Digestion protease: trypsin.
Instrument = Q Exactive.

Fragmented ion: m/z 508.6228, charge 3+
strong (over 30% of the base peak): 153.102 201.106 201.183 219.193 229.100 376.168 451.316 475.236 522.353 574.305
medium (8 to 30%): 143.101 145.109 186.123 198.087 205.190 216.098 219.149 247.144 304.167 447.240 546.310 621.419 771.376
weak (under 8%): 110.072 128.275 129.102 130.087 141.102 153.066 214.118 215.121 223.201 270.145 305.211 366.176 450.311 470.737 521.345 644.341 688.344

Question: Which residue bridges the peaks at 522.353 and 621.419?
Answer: Peak-to-peak difference 99.066; matches valine (V), residue mass 99.068.

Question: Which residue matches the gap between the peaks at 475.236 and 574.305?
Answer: Subtraction gives 99.069, which matches the residue mass of valine (V) (99.068).

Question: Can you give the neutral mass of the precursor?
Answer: 1522.847 Da, from (m/z − 1.00728) × 3.

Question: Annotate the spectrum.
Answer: 451.316 (y1 +K[iTRAQ8plex]), 522.353 (y2 +A), 621.419 (y3 +V), 229.100 (b2 +PM), 376.168 (b3 +F), 475.236 (b4 +V), 574.305 (b5 +V), 688.344 (b6 +N), 771.376 (b7-H2O), 201.106 (a2), 447.240 (a4), 546.310 (a5), 186.123 (VN-CO internal), 198.087 (NT-H2O internal), 214.118 (VN internal), 216.098 (NT internal), 219.149 (FV-CO internal), 247.144 (FV internal), 305.211 (intact tag)

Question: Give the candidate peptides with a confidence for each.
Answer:
#1 PMFVVNTNVAK[iTRAQ8plex] (confident, 99%)

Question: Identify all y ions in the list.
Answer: y1, y2 and y3.

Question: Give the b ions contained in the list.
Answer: b2, b3, b4, b5 and b6.